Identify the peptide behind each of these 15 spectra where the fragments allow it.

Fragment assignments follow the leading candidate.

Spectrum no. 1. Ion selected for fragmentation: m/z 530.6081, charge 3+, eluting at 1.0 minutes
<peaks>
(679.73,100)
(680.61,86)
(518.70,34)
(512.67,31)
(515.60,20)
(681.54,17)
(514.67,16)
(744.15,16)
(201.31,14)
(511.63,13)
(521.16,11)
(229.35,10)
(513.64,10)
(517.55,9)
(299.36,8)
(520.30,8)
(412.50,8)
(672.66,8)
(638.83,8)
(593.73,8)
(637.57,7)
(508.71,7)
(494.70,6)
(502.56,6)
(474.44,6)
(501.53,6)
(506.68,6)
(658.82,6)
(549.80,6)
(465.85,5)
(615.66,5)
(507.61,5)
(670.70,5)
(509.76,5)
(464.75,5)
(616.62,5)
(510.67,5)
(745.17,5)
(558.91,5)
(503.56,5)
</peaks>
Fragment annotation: 464.75 y8²⁺, 474.44 b5, 515.60 y9²⁺, 558.91 y10²⁺, 658.82 b13²⁺
Assignment: ASTTISTPDPTPFVR (90%)
Backbone bonds with an ion: 4 of 14

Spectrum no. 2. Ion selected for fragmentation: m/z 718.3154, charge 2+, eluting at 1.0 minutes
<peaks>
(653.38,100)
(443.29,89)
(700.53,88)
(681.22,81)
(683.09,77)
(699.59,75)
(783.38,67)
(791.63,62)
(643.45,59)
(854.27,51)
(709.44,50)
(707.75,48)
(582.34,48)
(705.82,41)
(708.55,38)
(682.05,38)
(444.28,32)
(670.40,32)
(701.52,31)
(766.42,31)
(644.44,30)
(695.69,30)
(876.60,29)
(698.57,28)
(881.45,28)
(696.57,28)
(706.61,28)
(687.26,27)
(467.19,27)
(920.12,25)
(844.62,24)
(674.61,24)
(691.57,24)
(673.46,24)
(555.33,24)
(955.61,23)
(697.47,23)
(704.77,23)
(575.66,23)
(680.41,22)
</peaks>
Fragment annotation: 467.19 y3, 555.33 b5, 582.34 y4, 653.38 y5, 670.40 b6, 709.44 precursor-H2O²⁺, 766.42 y6, 783.38 b7, 881.45 y7
Assignment: [Gln->pyro-Glu]-QLDNTDIADYER (90%)
Backbone bonds with an ion: 5 of 11

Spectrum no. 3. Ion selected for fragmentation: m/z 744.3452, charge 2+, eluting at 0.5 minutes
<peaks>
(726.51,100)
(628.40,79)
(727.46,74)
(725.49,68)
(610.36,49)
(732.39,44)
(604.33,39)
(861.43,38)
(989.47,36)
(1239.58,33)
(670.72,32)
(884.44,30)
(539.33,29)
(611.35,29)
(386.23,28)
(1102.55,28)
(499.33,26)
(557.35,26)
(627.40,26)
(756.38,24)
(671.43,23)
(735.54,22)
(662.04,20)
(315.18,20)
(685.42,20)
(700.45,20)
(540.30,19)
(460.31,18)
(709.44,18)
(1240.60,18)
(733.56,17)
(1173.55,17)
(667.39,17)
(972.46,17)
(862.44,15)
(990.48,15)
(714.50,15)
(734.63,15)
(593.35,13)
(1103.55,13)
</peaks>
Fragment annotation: 315.18 b3, 386.23 b4, 499.33 b5, 604.33 y5, 610.36 b6-NH3, 627.40 b6, 732.39 y6, 733.56 y6 13C, 735.54 precursor-H2O²⁺, 756.38 b7, 861.43 y7, 862.44 y7 13C, 884.44 b8, 972.46 y8-NH3, 989.47 y8, 990.48 y8 13C, 1102.55 y9, 1103.55 y9 13C, 1173.55 y10, 1239.58 b11, 1240.60 b11 13C
Assignment: NEAALQEKPEETE (99%)
Backbone bonds with an ion: 7 of 12

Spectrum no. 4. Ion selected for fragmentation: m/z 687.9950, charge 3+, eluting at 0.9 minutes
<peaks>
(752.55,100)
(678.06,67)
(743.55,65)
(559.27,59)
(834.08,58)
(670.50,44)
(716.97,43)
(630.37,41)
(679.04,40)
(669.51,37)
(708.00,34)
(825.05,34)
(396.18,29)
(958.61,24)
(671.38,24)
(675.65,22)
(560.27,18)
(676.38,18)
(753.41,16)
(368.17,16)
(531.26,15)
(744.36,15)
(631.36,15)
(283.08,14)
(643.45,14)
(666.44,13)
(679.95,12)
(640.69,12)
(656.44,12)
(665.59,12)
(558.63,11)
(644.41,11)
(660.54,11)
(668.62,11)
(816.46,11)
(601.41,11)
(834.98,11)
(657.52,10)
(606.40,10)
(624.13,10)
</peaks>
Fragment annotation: 283.08 b3, 368.17 a4, 396.18 b4, 531.26 a5, 559.27 b5, 560.27 b5 13C, 601.41 y5, 624.13 b12²⁺, 630.37 b6, 631.36 b6 13C, 716.97 y13²⁺, 752.55 y14²⁺, 816.46 y7, 834.08 y15²⁺, 958.61 b18²⁺
Assignment: [Gln->pyro-Glu]-QGNLYAGDTQNTNTNQLVK (90%)
Backbone bonds with an ion: 7 of 18

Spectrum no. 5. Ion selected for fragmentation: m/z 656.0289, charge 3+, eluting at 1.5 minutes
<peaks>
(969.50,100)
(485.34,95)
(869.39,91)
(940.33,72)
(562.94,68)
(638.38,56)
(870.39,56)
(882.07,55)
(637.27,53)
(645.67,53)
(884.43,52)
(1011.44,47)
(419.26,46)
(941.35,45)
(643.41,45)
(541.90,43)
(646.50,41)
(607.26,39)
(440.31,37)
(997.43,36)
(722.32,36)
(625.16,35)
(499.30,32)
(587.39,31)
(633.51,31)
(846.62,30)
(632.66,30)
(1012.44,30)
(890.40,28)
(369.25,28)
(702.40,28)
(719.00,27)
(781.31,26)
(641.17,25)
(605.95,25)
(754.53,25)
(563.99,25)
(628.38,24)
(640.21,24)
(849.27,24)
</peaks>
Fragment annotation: 485.34 y9²⁺, 499.30 b9²⁺, 541.90 y10²⁺, 605.95 y11²⁺, 643.41 b6, 719.00 y13²⁺, 754.53 y14²⁺, 846.62 b15²⁺, 882.07 b16²⁺, 884.43 b8, 969.50 y9, 997.43 b9
Assignment: EISEALLQLPELQNIAGK (90%)
Backbone bonds with an ion: 8 of 17

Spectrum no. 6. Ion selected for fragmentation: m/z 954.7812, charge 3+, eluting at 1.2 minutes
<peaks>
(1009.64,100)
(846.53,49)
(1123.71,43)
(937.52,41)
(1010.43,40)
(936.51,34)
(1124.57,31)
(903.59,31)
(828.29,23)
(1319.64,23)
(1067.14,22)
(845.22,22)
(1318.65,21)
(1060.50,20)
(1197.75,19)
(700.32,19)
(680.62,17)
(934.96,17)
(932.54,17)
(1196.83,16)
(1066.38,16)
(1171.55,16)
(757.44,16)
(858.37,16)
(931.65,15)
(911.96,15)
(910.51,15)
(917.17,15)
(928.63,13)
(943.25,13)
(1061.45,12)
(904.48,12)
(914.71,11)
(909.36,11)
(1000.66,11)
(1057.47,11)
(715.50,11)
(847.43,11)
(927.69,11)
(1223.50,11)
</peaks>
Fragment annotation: 700.32 y5, 757.44 y6, 846.53 y14²⁺, 858.37 y7, 903.59 y15²⁺, 1009.64 y17²⁺, 1057.47 b9, 1060.50 y9, 1061.45 y9 13C, 1066.38 y18²⁺, 1123.71 y19²⁺, 1171.55 b10, 1223.50 y10, 1318.65 y22²⁺
Assignment: LLDQFNNPDNPYAHYTTTGPEIWR (99%)
Backbone bonds with an ion: 11 of 23

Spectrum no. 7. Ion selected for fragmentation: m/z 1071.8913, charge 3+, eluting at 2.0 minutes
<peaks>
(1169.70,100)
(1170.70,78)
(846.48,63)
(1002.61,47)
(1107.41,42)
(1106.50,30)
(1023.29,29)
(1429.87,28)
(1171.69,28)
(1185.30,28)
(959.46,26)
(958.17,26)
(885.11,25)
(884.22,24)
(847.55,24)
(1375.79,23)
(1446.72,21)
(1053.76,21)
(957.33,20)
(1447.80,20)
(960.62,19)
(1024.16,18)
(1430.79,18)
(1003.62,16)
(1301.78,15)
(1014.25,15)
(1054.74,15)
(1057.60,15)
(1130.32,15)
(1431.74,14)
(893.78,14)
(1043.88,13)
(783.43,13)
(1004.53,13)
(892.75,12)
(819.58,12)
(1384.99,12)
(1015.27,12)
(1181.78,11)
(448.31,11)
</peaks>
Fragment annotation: 448.31 y3, 846.48 y7, 847.55 y7 13C, 884.22 b17-H2O²⁺ or y16²⁺, 957.33 b18²⁺, 959.46 y8, 960.62 y8 13C, 1002.61 b9, 1003.62 b9 13C, 1014.25 b19-H2O²⁺, 1023.29 b19²⁺, 1106.50 y20²⁺, 1169.70 y10, 1170.70 y10 13C, 1375.79 b12, 1429.87 y12, 1430.79 y12 13C, 1446.72 b13, 1447.80 b13 13C
Assignment: DKPTNVLSFPFEAPAGIEMPLLGDLIIC[Carbamidomethyl]R (90%)
Backbone bonds with an ion: 9 of 28

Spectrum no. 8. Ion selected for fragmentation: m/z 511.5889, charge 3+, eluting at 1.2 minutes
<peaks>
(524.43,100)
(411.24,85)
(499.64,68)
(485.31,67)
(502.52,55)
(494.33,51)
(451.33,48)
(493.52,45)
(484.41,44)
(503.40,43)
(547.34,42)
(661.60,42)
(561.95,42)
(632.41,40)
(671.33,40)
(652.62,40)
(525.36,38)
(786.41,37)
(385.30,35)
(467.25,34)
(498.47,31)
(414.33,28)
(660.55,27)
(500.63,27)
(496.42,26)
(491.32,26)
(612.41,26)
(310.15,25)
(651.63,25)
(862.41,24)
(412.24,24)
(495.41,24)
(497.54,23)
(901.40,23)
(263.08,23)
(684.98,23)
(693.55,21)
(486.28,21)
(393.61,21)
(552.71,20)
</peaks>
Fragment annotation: 310.15 y2, 393.61 y6²⁺, 411.24 y3, 412.24 y3 13C, 414.33 b4, 451.33 y7²⁺, 467.25 b5-H2O, 485.31 b5, 486.28 b5 13C, 496.42 b9-H2O²⁺, 524.43 y4, 525.36 y4 13C, 552.71 b10-H2O²⁺, 561.95 b10²⁺, 612.41 b11²⁺, 632.41 b6, 671.33 y5, 684.98 b12-H2O²⁺, 786.41 y6, 862.41 b8, 901.40 y7
Assignment: AQTIAFDDFITYK (99%)
Backbone bonds with an ion: 8 of 12

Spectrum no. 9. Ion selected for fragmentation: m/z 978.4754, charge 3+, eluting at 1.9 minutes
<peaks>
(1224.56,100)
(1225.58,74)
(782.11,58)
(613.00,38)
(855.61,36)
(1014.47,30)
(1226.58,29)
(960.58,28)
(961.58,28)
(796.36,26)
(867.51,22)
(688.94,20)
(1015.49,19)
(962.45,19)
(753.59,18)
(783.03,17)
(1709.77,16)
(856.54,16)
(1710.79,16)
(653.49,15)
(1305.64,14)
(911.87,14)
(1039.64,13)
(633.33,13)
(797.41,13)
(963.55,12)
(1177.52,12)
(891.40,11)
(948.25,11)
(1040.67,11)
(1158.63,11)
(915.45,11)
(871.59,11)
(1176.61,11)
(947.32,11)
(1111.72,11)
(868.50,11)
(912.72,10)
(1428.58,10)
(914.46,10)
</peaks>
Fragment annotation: 613.00 y12²⁺, 633.33 y7, 653.49 b12²⁺, 688.94 b13²⁺, 753.59 b14²⁺, 782.11 b15²⁺, 796.36 y8, 797.41 y8 13C, 855.61 b16²⁺, 867.51 y9, 868.50 y9 13C, 891.40 b8, 960.58 b18²⁺, 1014.47 y10, 1015.49 y10 13C, 1158.63 b11-H2O, 1176.61 b11, 1224.56 y12, 1225.58 y12 13C, 1305.64 b12, 1428.58 y14, 1709.77 b16, 1710.79 b16 13C
Assignment: YPAVMESIATLEAEGFPIFAYDGSLGGK (90%)
Backbone bonds with an ion: 11 of 27

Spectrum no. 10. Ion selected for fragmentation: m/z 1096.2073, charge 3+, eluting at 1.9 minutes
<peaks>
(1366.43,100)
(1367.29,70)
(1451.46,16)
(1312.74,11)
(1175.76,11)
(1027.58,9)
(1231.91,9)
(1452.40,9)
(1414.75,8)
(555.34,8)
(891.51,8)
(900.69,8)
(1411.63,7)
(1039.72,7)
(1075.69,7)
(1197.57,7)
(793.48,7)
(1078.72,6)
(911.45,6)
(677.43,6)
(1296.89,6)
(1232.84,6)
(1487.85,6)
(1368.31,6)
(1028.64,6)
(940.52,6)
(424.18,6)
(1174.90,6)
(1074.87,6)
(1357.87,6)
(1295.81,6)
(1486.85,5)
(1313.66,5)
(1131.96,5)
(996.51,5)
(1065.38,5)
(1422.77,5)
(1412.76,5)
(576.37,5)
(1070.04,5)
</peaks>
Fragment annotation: 424.18 b5-H2O, 555.34 b6, 1075.69 y19²⁺, 1131.96 y20²⁺, 1175.76 y21²⁺, 1231.91 y22²⁺, 1295.81 b14, 1366.43 y25²⁺, 1451.46 y27²⁺
Assignment: ELAAGLPTAISLASTDETFADDLQELLHC[Carbamidomethyl]GK (90%)
Backbone bonds with an ion: 7 of 30

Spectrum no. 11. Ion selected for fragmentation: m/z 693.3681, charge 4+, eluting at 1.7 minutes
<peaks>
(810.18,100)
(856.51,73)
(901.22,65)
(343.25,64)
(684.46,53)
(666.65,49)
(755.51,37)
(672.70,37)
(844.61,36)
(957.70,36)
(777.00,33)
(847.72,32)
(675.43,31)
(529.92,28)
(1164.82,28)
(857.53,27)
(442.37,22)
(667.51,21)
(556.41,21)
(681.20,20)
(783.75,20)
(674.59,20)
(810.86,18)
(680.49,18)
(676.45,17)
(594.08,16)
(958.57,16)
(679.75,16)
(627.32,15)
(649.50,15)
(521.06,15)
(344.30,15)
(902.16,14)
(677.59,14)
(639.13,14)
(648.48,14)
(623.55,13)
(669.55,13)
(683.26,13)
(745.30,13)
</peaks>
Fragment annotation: 343.25 y3, 442.37 y4, 529.92 b10²⁺, 556.41 y5, 594.08 b11²⁺, 684.46 y6, 755.51 y7, 844.61 b15²⁺, 856.51 y8, 857.53 y8 13C, 901.22 b16²⁺, 957.70 b17²⁺, 1164.82 b21²⁺
Assignment: GQKPAEGYNIQQMLEILTAQNVPVK with an M+1 precursor (90%)
Backbone bonds with an ion: 10 of 24

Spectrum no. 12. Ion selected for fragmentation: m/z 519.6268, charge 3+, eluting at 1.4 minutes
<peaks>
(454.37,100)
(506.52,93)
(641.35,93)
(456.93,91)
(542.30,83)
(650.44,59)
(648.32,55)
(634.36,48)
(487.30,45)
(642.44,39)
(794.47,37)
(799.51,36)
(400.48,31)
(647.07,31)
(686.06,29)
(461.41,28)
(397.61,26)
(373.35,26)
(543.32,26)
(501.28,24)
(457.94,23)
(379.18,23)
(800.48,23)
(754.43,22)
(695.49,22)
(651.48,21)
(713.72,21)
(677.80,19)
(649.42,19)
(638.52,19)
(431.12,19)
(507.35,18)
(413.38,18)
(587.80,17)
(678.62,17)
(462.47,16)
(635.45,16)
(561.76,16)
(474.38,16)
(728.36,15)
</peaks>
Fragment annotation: 373.35 y3, 454.37 b10²⁺, 487.30 y4, 641.35 b13²⁺, 650.44 y5, 695.49 b8, 794.47 b9
Assignment: IAAPASLAVLYNPTR (90%)
Backbone bonds with an ion: 6 of 14

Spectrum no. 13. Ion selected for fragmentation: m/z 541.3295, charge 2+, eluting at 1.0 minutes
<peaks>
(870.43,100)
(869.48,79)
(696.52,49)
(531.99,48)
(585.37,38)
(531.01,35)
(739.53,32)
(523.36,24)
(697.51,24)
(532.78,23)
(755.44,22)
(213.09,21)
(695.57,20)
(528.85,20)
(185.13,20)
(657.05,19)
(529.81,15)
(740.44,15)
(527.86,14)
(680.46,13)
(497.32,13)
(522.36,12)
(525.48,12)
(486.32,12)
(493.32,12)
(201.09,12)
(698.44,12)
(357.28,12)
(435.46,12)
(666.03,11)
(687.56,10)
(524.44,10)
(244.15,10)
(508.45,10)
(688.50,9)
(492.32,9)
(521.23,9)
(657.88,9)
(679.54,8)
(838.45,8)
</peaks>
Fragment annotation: 185.13 a2, 213.09 b2, 244.15 y2, 357.28 y3, 435.46 y8²⁺, 486.32 y4, 497.32 b5, 531.99 precursor-H2O²⁺, 585.37 y5, 680.46 y6-H2O, 698.44 y6, 755.44 y7, 838.45 b8, 869.48 y8
Assignment: VINGIVELPK (99%)
Backbone bonds with an ion: 7 of 9

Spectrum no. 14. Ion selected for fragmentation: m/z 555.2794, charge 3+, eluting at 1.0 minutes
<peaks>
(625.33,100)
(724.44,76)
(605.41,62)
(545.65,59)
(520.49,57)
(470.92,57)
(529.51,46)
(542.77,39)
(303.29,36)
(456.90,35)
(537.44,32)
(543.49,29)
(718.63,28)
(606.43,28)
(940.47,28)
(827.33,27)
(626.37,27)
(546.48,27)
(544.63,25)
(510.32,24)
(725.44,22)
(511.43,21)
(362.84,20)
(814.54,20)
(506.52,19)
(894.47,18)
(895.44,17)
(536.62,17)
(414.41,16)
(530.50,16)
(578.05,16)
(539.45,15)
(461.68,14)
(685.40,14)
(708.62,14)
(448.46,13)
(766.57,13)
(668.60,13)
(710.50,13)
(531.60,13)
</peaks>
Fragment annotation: 362.84 y6²⁺, 414.41 b8²⁺, 470.92 b9²⁺, 506.52 y14³⁺, 510.32 y4, 520.49 b10²⁺, 578.05 b11²⁺, 625.33 y5, 626.37 y5 13C, 708.62 y13²⁺, 724.44 y6, 725.44 y6 13C, 827.33 b8, 940.47 b9
Assignment: FTGHVIGDIVDAEYK (90%)
Backbone bonds with an ion: 6 of 14

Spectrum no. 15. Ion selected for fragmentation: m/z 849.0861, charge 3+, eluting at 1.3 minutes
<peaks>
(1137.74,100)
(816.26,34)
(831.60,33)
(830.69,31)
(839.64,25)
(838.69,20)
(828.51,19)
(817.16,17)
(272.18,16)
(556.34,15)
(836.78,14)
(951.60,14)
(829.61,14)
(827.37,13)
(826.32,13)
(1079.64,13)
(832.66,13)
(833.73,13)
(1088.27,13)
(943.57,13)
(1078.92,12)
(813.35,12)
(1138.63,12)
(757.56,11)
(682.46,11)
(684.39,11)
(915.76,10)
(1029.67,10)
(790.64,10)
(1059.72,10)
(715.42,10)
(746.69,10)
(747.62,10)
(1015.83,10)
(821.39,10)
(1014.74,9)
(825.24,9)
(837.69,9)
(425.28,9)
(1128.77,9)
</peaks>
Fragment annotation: 272.18 y2, 715.42 y7, 828.51 y8, 951.60 b19²⁺, 1059.72 b21²⁺, 1088.27 b22²⁺, 1128.77 b23-H2O²⁺, 1137.74 b23²⁺
Assignment: AVDTAQIYDNEAAVGQAIAESGVPR (60%); else anything else (40%)

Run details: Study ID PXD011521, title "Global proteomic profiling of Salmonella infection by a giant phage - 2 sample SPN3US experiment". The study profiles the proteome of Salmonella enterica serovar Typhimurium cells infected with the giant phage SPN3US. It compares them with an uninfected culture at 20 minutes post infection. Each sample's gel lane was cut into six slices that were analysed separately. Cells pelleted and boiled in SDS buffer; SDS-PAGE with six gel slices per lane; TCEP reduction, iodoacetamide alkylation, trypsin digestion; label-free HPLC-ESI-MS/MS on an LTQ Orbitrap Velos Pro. The proteins were cleaved with trypsin. Acquisition was done on LTQ Orbitrap Velos. MS2 resolution: low (0.5 m/z tolerance).